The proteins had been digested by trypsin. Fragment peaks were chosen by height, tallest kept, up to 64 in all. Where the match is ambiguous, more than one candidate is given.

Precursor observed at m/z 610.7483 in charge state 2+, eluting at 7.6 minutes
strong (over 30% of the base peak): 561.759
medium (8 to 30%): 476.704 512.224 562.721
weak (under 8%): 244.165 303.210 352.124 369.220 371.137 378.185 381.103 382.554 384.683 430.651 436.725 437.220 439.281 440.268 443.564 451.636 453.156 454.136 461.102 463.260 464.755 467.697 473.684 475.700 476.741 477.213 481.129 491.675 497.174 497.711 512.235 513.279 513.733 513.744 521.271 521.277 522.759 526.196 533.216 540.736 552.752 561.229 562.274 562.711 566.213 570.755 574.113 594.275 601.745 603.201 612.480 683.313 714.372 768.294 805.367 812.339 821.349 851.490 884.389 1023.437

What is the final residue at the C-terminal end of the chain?
Lysine (K).

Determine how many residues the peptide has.
Its length is 9 residues.

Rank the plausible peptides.
VAS[+79.9663]AEY[+79.9663]HRK, probability 0.99

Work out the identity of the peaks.
| m/z | ion |
|---|---|
| 303.210 | y2 |
| 440.268 | y3 |
| 683.313 | y4 |
| 812.339 | y5 |
| 476.704 | y7-H3PO4^2 |
| 1023.437 | y8-H3PO4 |
| 512.224 | y8-H3PO4^2 |
| 561.759 | precursor-H3PO4^2 |
| 601.745 | precursor-H2O^2 |